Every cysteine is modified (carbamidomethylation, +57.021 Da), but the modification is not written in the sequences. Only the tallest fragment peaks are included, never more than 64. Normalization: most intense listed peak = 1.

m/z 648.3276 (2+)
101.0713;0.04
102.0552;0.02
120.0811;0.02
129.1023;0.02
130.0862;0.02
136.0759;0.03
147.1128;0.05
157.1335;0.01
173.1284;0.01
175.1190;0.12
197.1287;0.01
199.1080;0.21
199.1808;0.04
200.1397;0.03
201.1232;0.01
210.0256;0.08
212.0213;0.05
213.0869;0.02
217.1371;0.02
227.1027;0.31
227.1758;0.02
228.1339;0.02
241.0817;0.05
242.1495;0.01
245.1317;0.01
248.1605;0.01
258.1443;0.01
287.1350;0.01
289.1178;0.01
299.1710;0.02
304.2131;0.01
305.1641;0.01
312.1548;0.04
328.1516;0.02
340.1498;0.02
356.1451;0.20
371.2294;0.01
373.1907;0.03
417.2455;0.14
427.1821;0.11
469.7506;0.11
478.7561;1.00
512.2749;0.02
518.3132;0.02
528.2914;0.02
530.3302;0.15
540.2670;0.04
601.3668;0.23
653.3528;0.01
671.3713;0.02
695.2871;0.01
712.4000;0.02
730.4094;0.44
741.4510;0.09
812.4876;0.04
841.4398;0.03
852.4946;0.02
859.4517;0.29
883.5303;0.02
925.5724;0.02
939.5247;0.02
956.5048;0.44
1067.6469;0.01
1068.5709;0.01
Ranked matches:
1. [-17.0265]-QEVPEEALIER (99%)
PTMs: cyclisation to pyroglutamate on the N-terminus | Molecular formula: C56H90N14O21 | Intensity explained: 84% | Cleavages seen: 8 of 10 | Source protein: Slr0209 protein (slr0209, Q55782) | Protein positions: 40-50 | Organism: Synechocystis sp.
Annotation:
m/z 101.0713: imm Q
m/z 102.0552: imm E
m/z 175.1190: y1
m/z 197.1287: int. VP
m/z 199.1080: int. PE-CO
m/z 199.1808: int. LI-CO
m/z 213.0869: a2
m/z 227.1027: int. PE
m/z 227.1758: int. LI
m/z 241.0817: b2
m/z 287.1350: y2-NH3
m/z 312.1548: a3
m/z 340.1498: b3
m/z 356.1451: int. PEE
m/z 417.2455: y3
m/z 427.1821: int. PEEA
m/z 469.7506: y8-H2O++
m/z 478.7561: y8++
m/z 528.2914: y9++
m/z 530.3302: y4
m/z 540.2670: int. PEEAL
m/z 601.3668: y5
m/z 653.3528: int. PEEALI
m/z 695.2871: b6
m/z 712.4000: y6-H2O
m/z 730.4094: y6
m/z 841.4398: y7-H2O
m/z 859.4517: y7
m/z 956.5048: y8

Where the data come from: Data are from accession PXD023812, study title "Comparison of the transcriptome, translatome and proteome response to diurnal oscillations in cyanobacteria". Sample organism: Synechocystis sp. PCC 6803 substr. GT-I. The sample: strain: PCC 6803 substrain GT-I; material: cells; medium: BG-11; setting: turbidostat photobioreactor, artificial day-night light regime, 7% CO2. The peptides come from proteins digested with trypsin. Instrument: Q Exactive HF, HCD.